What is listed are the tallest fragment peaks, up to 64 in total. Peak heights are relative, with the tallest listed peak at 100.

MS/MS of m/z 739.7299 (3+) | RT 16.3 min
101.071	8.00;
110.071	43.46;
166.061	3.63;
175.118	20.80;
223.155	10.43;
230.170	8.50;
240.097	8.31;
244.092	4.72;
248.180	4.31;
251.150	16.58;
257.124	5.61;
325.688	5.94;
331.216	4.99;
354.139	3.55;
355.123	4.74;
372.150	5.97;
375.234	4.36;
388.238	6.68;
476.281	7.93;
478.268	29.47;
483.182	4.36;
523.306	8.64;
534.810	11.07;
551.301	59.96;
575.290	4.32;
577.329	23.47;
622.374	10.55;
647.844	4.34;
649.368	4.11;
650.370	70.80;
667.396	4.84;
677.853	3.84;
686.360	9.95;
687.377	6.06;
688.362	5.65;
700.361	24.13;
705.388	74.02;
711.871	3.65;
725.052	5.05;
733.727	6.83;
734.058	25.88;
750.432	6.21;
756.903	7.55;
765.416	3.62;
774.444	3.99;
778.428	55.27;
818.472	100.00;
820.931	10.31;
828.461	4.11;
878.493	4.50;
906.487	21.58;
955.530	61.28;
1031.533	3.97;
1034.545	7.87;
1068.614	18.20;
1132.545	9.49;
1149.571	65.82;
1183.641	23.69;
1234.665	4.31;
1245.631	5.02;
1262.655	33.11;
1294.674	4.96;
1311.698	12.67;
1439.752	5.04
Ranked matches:
1) (+229.16)-TGYVQQQDLHLQTTTVR 99%
Modified residues: a TMT 6/10/11-plex tag on the N-terminus
Molecular formula: C93[13C]4H158N27[15N]O31
Calculated monoisotopic mass: 2216.1752 Da
Precursor mass error: -3.3 ppm
Cleavages seen: 15 of 16
Taxon: Chaetomium thermophilum
Order not shown by the fragments: T15-V16
Fragment assignments:
m/z 101.07: imm Q
m/z 110.07: imm H
m/z 175.12: y(1)
m/z 223.16: int LH-CO
m/z 230.17: intact tag
m/z 244.09: int QD
m/z 251.15: int LH
m/z 257.12: int QQ
m/z 331.22: b(1)
m/z 372.15: int QQD
m/z 375.23: y(3)
m/z 388.24: b(2)
m/z 476.28: y(4)
m/z 478.27: y(8)^2
m/z 523.31: a(3)
m/z 534.81: y(9)^2
m/z 551.30: b(3)
m/z 577.33: y(5)
m/z 622.37: a(4)
m/z 647.84: y(11)-NH3^2
m/z 650.37: b(4)
m/z 687.38: y(6)-H2O
m/z 688.36: y(6)-NH3
m/z 700.36: b(10)^2
m/z 705.39: y(6)
m/z 711.87: y(12)-NH3^2
m/z 733.73: precursor-H2O^3
m/z 734.06: precursor-NH3^3
m/z 750.43: a(5)
m/z 756.90: b(11)^2
m/z 778.43: b(5)
m/z 818.47: y(7)
m/z 820.93: b(12)^2
m/z 878.49: a(6)
m/z 906.49: b(6)
m/z 955.53: y(8)
m/z 1034.55: b(7)
m/z 1068.61: y(9)
m/z 1132.55: b(8)-NH3
m/z 1149.57: b(8)
m/z 1183.64: y(10)
m/z 1234.67: a(9)
m/z 1245.63: b(9)-NH3
m/z 1262.66: b(9)
m/z 1294.67: y(11)-NH3
m/z 1311.70: y(11)
m/z 1439.75: y(12)

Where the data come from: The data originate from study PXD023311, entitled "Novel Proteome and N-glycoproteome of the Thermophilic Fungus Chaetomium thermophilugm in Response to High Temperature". The sample was taken from Thermochaetoides thermophila. Sample conditions: strain: CGMCC 3.17990; material: mycelium; medium: CCM medium; time: 3 days growth; temperature: 30, 50 and 55 °C mixed in one TMT set; fraction: 6. The digestion used trypsin. The instrument was Q Exactive Plus, and the fragmentation method was HCD.